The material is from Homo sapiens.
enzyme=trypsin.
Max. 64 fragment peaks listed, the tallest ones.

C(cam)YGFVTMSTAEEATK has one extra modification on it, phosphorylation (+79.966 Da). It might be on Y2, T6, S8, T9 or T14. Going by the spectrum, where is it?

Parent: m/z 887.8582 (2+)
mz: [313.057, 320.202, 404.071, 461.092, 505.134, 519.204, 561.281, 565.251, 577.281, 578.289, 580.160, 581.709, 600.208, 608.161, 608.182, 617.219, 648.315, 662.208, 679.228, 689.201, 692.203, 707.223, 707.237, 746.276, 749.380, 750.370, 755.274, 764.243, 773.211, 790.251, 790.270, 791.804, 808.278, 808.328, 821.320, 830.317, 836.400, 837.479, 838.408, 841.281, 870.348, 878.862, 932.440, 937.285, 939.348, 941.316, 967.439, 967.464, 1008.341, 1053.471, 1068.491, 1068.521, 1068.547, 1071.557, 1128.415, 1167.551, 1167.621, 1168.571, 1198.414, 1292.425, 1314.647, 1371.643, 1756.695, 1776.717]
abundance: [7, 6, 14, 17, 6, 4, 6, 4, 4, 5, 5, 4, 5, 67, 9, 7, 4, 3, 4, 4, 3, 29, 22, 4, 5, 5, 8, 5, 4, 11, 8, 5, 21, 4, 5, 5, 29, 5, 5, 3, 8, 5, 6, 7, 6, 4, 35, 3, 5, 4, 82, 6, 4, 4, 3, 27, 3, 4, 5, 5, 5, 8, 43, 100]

Y2 carries the modification: C(cam)Y(ph)GFVTMSTAEEATK. The ion evidence from b4+ at 608.161, b5+ at 707.223 and y10+ at 1068.491 matches a modified Y2 and not a modification on T6. b4+ at 608.161, y9+ at 967.439 and y10+ at 1068.491 will fit Y2 but will not fit S8. Compatible with b4+ at 608.161, y9+ at 967.439 and y10+ at 1068.491: Y2. Not compatible: T9.

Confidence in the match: very high
Labelled peaks: 577.281 -> y5+, 648.315 -> y6+, 749.380 -> y7+, 836.400 -> y8+, 967.439 -> y9+, 1068.491 -> y10+, 1167.551 -> y11+, 1314.647 -> y12+, 1371.643 -> y13+, 404.071 -> b2+, 461.092 -> b3+, 608.161 -> b4+, 707.223 -> b5+, 808.278 -> b6+, 1198.414 -> b10+, 790.270 -> b6-H2O+, 1008.341 -> b8-H2O+, 580.160 -> a4+, 679.228 -> a5+, 878.862 -> prec-H2O++